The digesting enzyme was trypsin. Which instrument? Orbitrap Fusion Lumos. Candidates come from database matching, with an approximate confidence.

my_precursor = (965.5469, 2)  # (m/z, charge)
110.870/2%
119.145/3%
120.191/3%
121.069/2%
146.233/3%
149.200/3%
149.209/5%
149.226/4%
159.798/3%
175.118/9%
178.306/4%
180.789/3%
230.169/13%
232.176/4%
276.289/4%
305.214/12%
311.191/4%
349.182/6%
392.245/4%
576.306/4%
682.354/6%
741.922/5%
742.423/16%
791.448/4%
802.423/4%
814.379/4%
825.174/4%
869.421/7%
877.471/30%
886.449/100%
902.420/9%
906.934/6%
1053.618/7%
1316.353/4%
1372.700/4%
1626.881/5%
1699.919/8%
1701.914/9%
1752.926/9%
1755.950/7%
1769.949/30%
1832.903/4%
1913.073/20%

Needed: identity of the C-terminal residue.
The residue is arginine (R).

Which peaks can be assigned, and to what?
y1 175.118 | tag ion 305.214 | y3 349.182 | b1 392.245 | y5 576.306 | b9^2 741.922 | b10^2 791.448 | y8 877.471 | b5 1053.618 | b12 1755.950

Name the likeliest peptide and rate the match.
(tmtpro)-SGK(tmtpro)GDSTLQVSSR, probability 0.99